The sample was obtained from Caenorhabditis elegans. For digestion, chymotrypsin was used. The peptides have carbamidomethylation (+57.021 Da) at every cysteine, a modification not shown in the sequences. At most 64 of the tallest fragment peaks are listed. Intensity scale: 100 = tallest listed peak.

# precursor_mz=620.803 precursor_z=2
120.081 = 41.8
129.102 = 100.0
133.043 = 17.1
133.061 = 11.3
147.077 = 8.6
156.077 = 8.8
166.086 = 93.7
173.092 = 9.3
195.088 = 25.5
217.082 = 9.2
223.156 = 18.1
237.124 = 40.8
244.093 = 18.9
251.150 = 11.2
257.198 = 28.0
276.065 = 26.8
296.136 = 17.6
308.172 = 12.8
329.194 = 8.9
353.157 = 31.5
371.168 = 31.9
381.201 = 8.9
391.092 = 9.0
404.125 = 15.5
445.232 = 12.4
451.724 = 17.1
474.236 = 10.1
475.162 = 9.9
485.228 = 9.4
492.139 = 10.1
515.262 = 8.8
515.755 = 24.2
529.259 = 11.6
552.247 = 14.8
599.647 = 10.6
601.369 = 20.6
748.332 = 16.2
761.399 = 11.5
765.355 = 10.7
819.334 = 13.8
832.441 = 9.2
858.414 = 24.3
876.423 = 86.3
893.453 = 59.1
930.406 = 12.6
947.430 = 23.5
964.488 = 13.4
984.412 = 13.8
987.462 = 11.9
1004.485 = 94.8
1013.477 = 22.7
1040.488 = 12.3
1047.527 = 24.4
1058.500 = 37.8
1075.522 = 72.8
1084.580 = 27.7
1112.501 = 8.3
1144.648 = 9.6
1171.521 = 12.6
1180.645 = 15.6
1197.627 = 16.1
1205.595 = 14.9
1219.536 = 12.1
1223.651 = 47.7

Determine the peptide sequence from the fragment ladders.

The precursor, m/z 620.803 with charge state 2+, has neutral mass 1239.591 Da.

y-ion series, C-terminus onward, starting at 19.018 (water plus a proton):
y1 166.086: +147.068 = F
y2 237.124: +71.038 = A
y? 984.412: +747.288 = an unassigned stretch
y? 1112.501: +128.089 = K
MH+ minus the last y ion: 128.10 = K

The b series goes from the N-terminus, and its starting value is a proton (1.007):
b2 257.198: +256.191 = a gap consistent with K + K
b? 601.369: +344.171 = an unassigned stretch
b? 761.399: +160.030 = C(+57.02)
b? 876.423: +115.024 = D
b? 1004.485: +128.062 = Q
b? 1075.522: +71.037 = A
Between the last b ion and the whole peptide (MH+ - H2O): 147.07 = F

Sequence with mass gaps: KK<344.171>CDQAF.

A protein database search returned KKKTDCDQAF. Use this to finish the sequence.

Gap 344.171 -> KTD (344.170)
Peptide mass: 1239.592 Da (calculated).

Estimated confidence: 99%
Peak annotations: b8 1004.49, y1 166.09, b7 876.42, b9 1075.52, Imm-F 120.08, y2 237.12, b9-17 1058.50, b2 257.20, internal DC 276.07, a9 1047.53, b7-18 858.41, b5 601.37, internal DQ 244.09, Imm-C(cam) 133.04, internal CDQ 404.13, y8 984.41, b8-17 987.46, b9-18^2 529.26, b6 761.40, internal TDCD 492.14, internal CDQA 475.16, internal TD 217.08, internal DCD 391.09, b6^2 381.20, y9 1112.50